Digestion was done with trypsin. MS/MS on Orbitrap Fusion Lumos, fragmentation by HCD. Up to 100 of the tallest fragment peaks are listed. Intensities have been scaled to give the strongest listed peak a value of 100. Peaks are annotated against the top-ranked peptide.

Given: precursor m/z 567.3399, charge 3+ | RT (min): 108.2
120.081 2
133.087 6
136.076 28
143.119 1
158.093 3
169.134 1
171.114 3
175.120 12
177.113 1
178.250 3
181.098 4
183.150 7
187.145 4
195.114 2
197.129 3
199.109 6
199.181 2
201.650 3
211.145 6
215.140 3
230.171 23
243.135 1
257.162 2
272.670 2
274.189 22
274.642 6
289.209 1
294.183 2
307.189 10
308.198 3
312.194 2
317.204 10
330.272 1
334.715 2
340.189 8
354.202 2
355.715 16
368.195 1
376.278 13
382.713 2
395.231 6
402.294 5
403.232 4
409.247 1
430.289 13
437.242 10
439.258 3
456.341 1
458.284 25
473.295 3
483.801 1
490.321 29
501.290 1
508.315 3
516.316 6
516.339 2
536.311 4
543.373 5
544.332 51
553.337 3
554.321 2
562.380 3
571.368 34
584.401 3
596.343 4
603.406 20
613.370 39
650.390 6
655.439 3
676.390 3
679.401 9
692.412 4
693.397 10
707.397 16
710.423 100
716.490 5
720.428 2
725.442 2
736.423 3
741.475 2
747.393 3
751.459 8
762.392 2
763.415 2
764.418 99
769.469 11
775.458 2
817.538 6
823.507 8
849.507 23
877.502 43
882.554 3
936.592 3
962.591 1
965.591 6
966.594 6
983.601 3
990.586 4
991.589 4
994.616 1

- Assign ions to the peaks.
  imm Y at 136.076; GL-CO internal at 143.119; y(1)-NH3 at 158.093; GL internal at 171.114; y(1) at 175.120; LP-CO internal at 183.150; PP internal at 195.114; LP internal at 211.145; LE-CO internal at 215.140; intact tag at 230.171; LE internal at 243.135; y(2)-NH3 at 257.162; y(2) at 274.189; a(1) at 289.209; y(5)²⁺ at 307.189; LPP internal at 308.198; b(1) at 317.204; PLE internal at 340.189; y(6)²⁺ at 355.715; a(2) at 402.294; y(3) at 403.232; b(2) at 430.289; PPLE internal at 437.242; PLEV internal at 439.258; y(4) at 516.316; a(3) at 516.339; PPLEV internal at 536.311; b(3) at 544.332; y(5)-NH3 at 596.343; y(5) at 613.370; a(4) at 679.401; y(12)²⁺ at 692.412; y(6)-NH3 at 693.397; b(4) at 707.397; y(6) at 710.423; a(5) at 736.423; b(5)-NH3 at 747.393; b(5) at 764.418; y(7) at 823.507; a(6) at 849.507; b(6) at 877.502; y(8) at 936.592; a(7) at 962.591; b(7) at 990.586; b(7) M+1 at 991.589

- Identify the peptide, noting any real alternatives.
  [+229.1629]-SINYGLLPPLEVR 99%

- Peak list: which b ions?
  b1, b2, b3, b4, b5, b6 and b7.